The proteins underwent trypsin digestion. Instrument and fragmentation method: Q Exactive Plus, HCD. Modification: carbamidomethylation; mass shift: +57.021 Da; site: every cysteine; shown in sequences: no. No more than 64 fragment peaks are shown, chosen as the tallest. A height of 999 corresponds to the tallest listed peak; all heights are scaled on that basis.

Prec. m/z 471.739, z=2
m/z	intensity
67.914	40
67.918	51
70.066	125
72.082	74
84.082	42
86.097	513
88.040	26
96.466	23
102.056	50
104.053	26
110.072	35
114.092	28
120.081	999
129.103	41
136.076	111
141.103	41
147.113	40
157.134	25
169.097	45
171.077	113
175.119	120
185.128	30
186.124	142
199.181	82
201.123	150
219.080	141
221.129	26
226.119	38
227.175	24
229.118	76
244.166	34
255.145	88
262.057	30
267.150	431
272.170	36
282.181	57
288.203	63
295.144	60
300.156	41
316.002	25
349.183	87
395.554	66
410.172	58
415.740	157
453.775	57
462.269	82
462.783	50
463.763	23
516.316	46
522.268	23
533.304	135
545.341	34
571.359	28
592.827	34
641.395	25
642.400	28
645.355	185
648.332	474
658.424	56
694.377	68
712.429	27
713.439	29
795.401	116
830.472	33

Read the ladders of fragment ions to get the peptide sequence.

Precursor at m/z 471.739 and 2+, hence neutral mass 941.463 Da.

y series, reading in from the C-terminus, initial value water plus a proton (19.018):
y1 175.119: +156.101 = R
y3 349.183: +174.064 = tentatively S + S
y4 462.269: +113.086 = L/I
y5 533.304: +71.035 = A
y6 648.332: +115.028 = D
y7 795.401: +147.069 = F
From the last y ion up to MH+: 147.07 = F

b ladder from the N-terminus, baseline proton = 1.007:
b2 295.144: +294.137 = tentatively F + F
b3 410.172: +115.028 = D

From these steps alone: FFDAL<174.064>R. L stands for leucine or isoleucine, which have the same mass.

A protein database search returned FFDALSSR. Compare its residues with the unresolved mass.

174.064 = SS (calculated 174.064)
Total: 941.461 Da calculated, 941.463 Da from the precursor.

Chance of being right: 99%
Fragment matches:
175.12,y1
349.18,y3
462.27,y4
533.30,y5
648.33,y6
795.40,y7
295.14,b2
410.17,b3
267.15,a2
157.13,internal-AL-CO
185.13,internal-AL
201.12,internal-LS
300.16,internal-DAL
86.10,Imm-L/I
88.04,Imm-D
120.08,Imm-F